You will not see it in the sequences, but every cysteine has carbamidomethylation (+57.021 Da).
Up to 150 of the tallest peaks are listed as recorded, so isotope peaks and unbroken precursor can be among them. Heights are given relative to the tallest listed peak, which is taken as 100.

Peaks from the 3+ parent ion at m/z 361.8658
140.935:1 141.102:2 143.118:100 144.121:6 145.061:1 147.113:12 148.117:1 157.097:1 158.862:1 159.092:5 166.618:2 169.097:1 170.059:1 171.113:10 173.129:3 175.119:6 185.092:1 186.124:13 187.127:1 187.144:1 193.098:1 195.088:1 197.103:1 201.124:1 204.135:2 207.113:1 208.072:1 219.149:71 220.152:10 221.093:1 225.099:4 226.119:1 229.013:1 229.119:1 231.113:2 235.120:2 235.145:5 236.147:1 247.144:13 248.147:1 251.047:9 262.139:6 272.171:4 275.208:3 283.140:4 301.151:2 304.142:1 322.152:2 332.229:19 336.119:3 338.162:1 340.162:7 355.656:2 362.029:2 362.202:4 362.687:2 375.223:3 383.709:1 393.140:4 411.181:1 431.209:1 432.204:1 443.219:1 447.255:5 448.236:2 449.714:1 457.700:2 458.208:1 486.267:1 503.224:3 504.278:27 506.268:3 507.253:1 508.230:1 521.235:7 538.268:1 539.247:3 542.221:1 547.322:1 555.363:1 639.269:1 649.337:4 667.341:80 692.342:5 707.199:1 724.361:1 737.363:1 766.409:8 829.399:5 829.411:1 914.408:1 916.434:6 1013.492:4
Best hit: GIFVYGDGKK (99%)
Modified residues: none | Explained intensity: 74% | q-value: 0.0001 | Protein: Trifunctional enzyme subunit alpha, mitochondrial (ech-1.2, Q9GYT0) | Protein positions: 652-661 | Species: Caenorhabditis elegans | Precursor neutral mass: 1082.576 Da
Fragment matches:
| m/z | ion |
|---|---|
| 143.118 | a2 |
| 144.121 | a2+i |
| 147.113 | y1 |
| 148.117 | y1+i |
| 166.618 | y3²⁺ |
| 171.113 | b2 |
| 186.124 | internal-GK |
| 187.127 | internal-GK+i |
| 193.098 | internal-YG-CO |
| 219.149 | internal-FV-CO |
| 220.152 | internal-FV-CO+i |
| 221.093 | internal-YG |
| 247.144 | internal-FV |
| 248.147 | internal-FV+i |
| 275.208 | y2 |
| 301.151 | internal-DGK |
| 332.229 | y3 |
| 336.119 | internal-YGD |
| 383.709 | y7²⁺ |
| 393.140 | internal-YGDG |
| 447.255 | y4 |
| 448.236 | y8-H2O²⁺ |
| 486.267 | y5-H2O |
| 504.278 | y5 |
| 667.341 | y6 |
| 766.409 | y7 |

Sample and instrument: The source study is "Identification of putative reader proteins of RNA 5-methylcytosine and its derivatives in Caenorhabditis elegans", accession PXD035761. Derived from Caenorhabditis elegans. Conditions of this sample: material: whole worm lysate, RNA bait pulldown; time: gravid adult; medium: NGM plates with E. coli HB101. The digestion used trypsin. Measurements were performed with Q Exactive as the instrument. Peaks come from MaxQuant's processed lists, in which most multiply charged fragments are given as 1+.